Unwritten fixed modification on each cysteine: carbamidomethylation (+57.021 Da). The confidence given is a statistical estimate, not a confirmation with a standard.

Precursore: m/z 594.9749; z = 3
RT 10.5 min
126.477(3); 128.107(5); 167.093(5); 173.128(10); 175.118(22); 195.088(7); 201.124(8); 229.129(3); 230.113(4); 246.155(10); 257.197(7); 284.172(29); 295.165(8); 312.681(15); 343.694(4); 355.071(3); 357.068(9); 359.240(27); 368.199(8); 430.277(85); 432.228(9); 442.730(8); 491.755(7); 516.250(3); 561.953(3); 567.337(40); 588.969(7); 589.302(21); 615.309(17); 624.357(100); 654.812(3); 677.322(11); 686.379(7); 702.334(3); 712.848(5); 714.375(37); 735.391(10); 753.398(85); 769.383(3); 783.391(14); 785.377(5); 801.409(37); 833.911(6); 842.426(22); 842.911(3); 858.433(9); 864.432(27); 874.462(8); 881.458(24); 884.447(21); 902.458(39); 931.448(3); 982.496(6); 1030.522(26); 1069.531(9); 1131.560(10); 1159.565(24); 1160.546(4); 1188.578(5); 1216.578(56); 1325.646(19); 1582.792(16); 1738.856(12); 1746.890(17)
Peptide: VTEREVSTQEGHALAR - very strong, 99%
Theoretical neutral mass: 1781.9020 Da; Precursor error: +0.5 ppm; Share of listed intensity explained: 89%; Backbone bonds with an ion: 13 of 15; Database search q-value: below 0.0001; Measured neutral mass: 1781.903 Da; Order not fixed by the main ion series: E3-E5
Assigned peaks:
167.09	internal-GH-CO
173.13	a2
175.12	y1
195.09	internal-GH
201.12	b2
229.13	y2-NH3
230.11	internal-TQ
246.16	y2
284.17	y5^2
312.68	y6^2
359.24	y3
368.20	y7-H2O^2
430.28	y4
432.23	y8-H2O^2
442.73	b8-H2O^2
491.76	y9^2
561.95	y15^3
567.34	y5
588.97	parent-H2O^3
589.30	parent-NH3^3
615.31	b5
624.36	y6
677.32	b12^2
686.38	a6
712.85	b13^2
714.38	b6
735.39	y7-H2O
753.40	y7
769.38	b14^2
783.39	b7-H2O
801.41	b7
833.91	y15-NH3^2
842.43	y15^2
864.43	y8-NH3
874.46	a8
881.46	y8
884.45	b8-H2O
902.46	b8
982.50	y9
1030.52	b9
1069.53	y10
1131.56	a10
1159.57	b10
1188.58	a11
1216.58	b11
1582.79	y14

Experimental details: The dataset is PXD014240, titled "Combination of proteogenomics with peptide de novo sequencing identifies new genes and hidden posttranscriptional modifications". In terms of species, the sample is from Sordaria macrospora. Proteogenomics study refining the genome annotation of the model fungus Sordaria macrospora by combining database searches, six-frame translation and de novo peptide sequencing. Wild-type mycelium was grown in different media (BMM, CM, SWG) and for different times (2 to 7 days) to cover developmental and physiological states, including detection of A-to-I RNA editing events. Cleavage enzyme: trypsin.